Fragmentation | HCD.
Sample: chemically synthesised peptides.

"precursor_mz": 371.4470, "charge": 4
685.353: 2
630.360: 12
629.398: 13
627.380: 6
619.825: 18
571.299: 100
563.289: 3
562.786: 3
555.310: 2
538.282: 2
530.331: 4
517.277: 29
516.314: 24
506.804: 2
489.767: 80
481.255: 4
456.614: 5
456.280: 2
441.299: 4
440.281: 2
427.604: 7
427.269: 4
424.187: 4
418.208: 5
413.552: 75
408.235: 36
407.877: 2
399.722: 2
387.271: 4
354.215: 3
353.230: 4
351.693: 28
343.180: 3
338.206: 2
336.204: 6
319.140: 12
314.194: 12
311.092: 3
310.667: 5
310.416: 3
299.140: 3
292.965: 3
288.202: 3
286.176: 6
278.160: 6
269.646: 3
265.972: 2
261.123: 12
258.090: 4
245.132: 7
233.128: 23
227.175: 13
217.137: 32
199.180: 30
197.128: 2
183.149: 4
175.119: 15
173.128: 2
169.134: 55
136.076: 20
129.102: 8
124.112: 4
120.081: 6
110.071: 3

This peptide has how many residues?
11 residues in total.

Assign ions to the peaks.
mz,ion
110.071,H immonium
120.081,F immonium
136.076,Y immonium
175.119,y1
217.137,a2
233.128,int. PY-CO
245.132,b2
261.123,int. PY
269.646,y4-NH3²⁺
278.160,y4²⁺
310.416,y9⁴⁺
343.180,y5-NH3²⁺
351.693,y5²⁺
399.722,y6-NH3²⁺
407.877,b9³⁺
408.235,y6²⁺
413.552,y9³⁺
424.187,int. PYY
481.255,y7-NH3²⁺
489.767,y7²⁺
538.282,y4-NH3
555.310,y4
562.786,y8-NH3²⁺
563.289,y8-NH3²⁺+i
571.299,y8²⁺
619.825,y9²⁺

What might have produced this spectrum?
LMPYYLFHRSR
Estimated probability: 99%